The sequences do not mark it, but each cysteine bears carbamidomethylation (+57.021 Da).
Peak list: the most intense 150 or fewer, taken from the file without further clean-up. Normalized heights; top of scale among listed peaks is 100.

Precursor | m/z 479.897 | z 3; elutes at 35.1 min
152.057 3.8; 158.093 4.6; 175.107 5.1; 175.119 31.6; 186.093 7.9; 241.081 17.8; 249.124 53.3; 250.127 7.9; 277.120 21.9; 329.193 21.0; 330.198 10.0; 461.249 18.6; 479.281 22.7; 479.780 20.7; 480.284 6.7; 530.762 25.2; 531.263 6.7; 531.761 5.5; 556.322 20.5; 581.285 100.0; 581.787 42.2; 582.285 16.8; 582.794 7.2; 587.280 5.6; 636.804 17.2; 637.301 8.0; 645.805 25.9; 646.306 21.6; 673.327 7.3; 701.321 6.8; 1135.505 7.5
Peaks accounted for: 175.119 y1, 461.249 y4, 673.327 y6, 530.762 y10++, 581.285 y11++, 645.805 y12++, 277.120 b2, 158.093 y1-NH3, 636.804 y12-H2O++, 249.124 a2, 250.127 a2 iso1, 531.263 y10++ iso1, 531.761 y10++ iso2, 581.787 y11++ iso1, 582.285 y11++ iso2, 637.301 y12-H2O++ iso1, 646.306 y12++ iso1
Proposed peptides:
  FETGSSRPDAQSR | 0.99
PTMs: none
Molecular formula: C58H92N20O23
Monoisotopic mass: 1436.6644 Da
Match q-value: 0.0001
Taxon: Ruegeria pomeroyi
Measured neutral mass: 1436.669 Da

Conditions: The study's record names Alteromonas macleodii and Ruegeria pomeroyi DSS-3. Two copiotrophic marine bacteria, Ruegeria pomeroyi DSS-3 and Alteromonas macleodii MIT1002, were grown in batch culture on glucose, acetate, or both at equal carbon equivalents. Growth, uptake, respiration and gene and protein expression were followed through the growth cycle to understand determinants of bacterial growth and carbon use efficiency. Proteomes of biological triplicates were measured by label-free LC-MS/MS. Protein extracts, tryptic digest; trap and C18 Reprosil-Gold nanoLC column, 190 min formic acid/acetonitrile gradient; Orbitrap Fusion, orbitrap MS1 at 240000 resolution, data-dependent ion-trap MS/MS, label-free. Experimental condition: strain: DSS-3; material: cells; medium: acetate. Proteins were proteolysed with trypsin. The instrument in this experiment was Orbitrap Fusion.